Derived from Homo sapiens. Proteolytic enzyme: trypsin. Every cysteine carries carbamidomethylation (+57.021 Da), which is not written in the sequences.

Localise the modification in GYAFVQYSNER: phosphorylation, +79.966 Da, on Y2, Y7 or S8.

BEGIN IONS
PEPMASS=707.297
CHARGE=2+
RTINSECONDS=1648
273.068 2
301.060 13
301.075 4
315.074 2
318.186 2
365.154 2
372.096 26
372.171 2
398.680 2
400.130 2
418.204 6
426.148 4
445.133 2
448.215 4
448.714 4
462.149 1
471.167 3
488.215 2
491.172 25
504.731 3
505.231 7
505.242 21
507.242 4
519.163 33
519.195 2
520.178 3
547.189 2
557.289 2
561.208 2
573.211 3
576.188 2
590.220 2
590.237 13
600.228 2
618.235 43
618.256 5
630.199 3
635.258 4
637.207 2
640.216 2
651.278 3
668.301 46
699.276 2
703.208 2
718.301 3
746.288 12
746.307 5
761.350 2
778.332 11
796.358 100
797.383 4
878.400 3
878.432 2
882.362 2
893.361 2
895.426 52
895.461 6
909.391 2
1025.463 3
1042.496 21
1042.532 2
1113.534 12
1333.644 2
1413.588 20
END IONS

The site of modification is Y2; the peptide is GY[Phospho]AFVQYSNER. The modification must be on Y2, not on Y7, to fit y5 at 668.301, y6 at 796.358 and y7 at 895.426. What is seen for y5 at 668.301, y6 at 796.358 and y7 at 895.426 fits Y2 and does not fit S8.

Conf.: almost certain, 99%
Fragment ions: 273.068 is a2 | 301.060 is b2 | 315.074 is Y[Phospho]A internal | 372.096 is b3 | 398.680 is y6²⁺ | 418.204 is y3 | 448.215 is y7²⁺ | 448.714 is y7²⁺ 13C | 488.215 is y4-NH3 | 491.172 is a4 | 505.231 is y4 | 519.163 is b4 | 561.208 is Y[Phospho]AFV internal | 590.237 is a5 | 600.228 is b5-H2O | 618.235 is b5 | 651.278 is y5-NH3 | 668.301 is y5 | 746.288 is b6 | 796.358 is y6 | 878.400 is y7-NH3 | 895.426 is y7 | 1025.463 is y8-NH3 | 1042.496 is y8 | 1113.534 is y9 | 1413.588 is precursor